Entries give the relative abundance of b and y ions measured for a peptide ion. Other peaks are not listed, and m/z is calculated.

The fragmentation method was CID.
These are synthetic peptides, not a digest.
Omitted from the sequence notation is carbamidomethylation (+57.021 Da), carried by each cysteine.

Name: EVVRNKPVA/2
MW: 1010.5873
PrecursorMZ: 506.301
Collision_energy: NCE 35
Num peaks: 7
229.118 94 b2
286.176 19 y3
342.711 113 y6^2+
392.245 415 y7^2+
441.780 999 y8^2+
684.415 302 y6
783.484 170 y7

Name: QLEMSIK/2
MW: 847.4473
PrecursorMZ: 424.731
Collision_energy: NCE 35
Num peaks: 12
147.113 150 y1
242.150 80 b2
260.197 170 y2
304.160 70 y5^2+
347.229 999 y3
360.702 20 y6^2+
371.193 20 b3
478.269 539 y4
589.265 50 b5
607.312 400 y5
702.349 40 b6
720.396 70 y6

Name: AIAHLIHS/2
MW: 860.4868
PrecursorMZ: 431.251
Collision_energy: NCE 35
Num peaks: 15
185.128 144 b2
243.109 122 y2
256.166 44 b3
303.672 122 y5^2+
339.190 555 y6^2+
356.193 155 y3
378.729 999 b7^2+
393.224 78 b4
395.732 189 y7^2+
469.277 100 y4
506.309 89 b5
606.336 155 y5
619.393 166 b6
677.373 400 y6
756.452 44 b7

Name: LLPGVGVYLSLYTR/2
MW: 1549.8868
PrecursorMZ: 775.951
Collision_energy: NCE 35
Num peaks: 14
439.230 20 y3
480.318 20 b5
552.314 40 y4
636.408 30 b7
639.346 30 y5
662.867 999 y12^2+
752.430 20 y6
799.471 10 b8
912.555 30 b9
915.493 50 y7
999.587 40 b10
1071.583 70 y9
1112.671 20 b11
1324.726 30 y12

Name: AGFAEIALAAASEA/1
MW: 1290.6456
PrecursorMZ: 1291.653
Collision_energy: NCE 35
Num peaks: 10
589.298 10 b6
632.325 10 y7
660.335 40 b7
773.419 90 b8
816.446 20 y9
844.456 240 b9
915.493 470 b10
986.531 999 b11
1073.563 240 b12
1202.605 300 b13

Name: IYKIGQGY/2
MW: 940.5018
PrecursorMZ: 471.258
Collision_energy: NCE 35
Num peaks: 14
182.081 20 y1
239.103 40 y2
277.155 250 b2
367.161 20 y3
405.250 60 b3
414.716 40 y7^2+
424.183 30 y4
518.334 50 b4
537.267 210 y5
575.355 20 b5
665.362 999 y6
703.414 50 b6
760.435 30 b7
828.425 250 y7

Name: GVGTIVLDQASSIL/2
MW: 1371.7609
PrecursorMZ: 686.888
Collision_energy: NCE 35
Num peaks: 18
245.186 187 y2
332.218 125 y3
419.250 187 y4
428.250 250 b5
490.287 125 y5
527.319 562 b6
618.346 312 y6
640.403 999 b7
733.373 874 y7
755.430 187 b8
846.457 624 y8
883.488 250 b9
945.525 500 y9
954.525 562 b10
1041.557 437 b11
1058.609 62 y10
1128.589 874 b12
1241.674 187 b13

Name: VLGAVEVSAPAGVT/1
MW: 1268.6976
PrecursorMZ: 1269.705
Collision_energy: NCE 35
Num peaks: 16
440.287 30 b5
444.245 80 y5
515.282 80 y6
569.329 90 b6
602.314 60 y7
668.398 190 b7
701.383 40 y8
755.430 60 b8
826.467 869 b9
830.425 50 y9
923.520 30 b10
929.494 20 y10
994.557 70 b11
1051.578 190 b12
1057.552 70 y12
1150.647 999 b13

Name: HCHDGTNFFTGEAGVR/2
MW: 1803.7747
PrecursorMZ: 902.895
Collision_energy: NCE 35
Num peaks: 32
298.097 250 b2
331.209 30 y3
402.246 180 y4
531.289 20 y5
550.183 460 b4
558.719 30 b9^2+
588.310 60 y6
599.796 20 y11^2+
607.204 30 b5
637.754 10 b11^2+
685.820 40 y13^2+
689.358 180 y7
708.252 80 b6
754.350 300 y14^2+
766.305 30 b14^2+
815.839 180 b15^2+
822.295 170 b7
834.365 480 y15^2+
836.426 300 y8
969.363 60 b8
983.495 180 y9
1097.537 230 y10
1116.432 130 b9
1217.479 60 b10
1255.607 929 y12
1370.634 529 y13
1403.543 80 b12
1474.580 10 b13
1507.692 999 y14
1531.602 40 b14
1630.670 110 b15
1667.723 20 y15

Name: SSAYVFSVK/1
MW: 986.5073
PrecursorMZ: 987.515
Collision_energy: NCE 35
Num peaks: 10
333.213 230 y3
409.172 120 b4
480.282 999 y4
508.240 290 b5
579.350 420 y5
655.309 190 b6
742.413 440 y6
813.451 210 y7
841.409 240 b8
900.483 30 y8

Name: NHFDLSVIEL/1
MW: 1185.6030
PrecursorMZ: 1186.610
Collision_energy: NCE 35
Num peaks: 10
399.178 50 b3
514.204 100 b4
627.289 300 b5
673.413 20 y6
714.321 160 b6
813.389 400 b7
926.473 999 b8
935.508 20 y8
1055.516 769 b9
1072.567 40 y9

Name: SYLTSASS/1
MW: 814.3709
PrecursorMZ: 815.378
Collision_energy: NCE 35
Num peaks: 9
251.103 10 b2
351.151 20 y4
364.187 30 b3
452.199 160 y5
465.234 140 b4
552.266 130 b5
565.283 150 y6
623.304 999 b6
710.336 579 b7

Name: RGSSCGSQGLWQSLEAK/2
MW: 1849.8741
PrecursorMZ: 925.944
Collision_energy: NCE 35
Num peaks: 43
301.162 10 b3
347.193 80 y3
388.194 20 b4
439.183 20 b9^2+
460.277 70 y4
487.769 10 y8^2+
516.280 10 y9^2+
547.309 240 y5
548.225 100 b5
580.309 50 y10^2+
588.764 60 b11^2+
605.246 70 b6
623.825 30 y11^2+
652.336 90 y12^2+
675.367 140 y6
692.278 130 b7
696.310 200 b13^2+
732.351 30 y13^2+
752.852 50 b14^2+
775.867 30 y14^2+
817.373 150 b15^2+
819.383 30 y15^2+
820.337 330 b8
847.894 30 y16^2+
852.892 150 b16^2+
861.446 599 y7
877.358 170 b9
974.531 70 y8
990.442 999 b10
1031.552 220 y9
1159.611 80 y10
1176.521 769 b11
1246.643 30 y11
1303.664 80 y12
1304.580 689 b12
1391.612 260 b13
1463.695 30 y13
1504.696 400 b14
1550.727 20 y14
1633.739 739 b15
1637.759 10 y15
1694.780 40 y16
1704.776 230 b16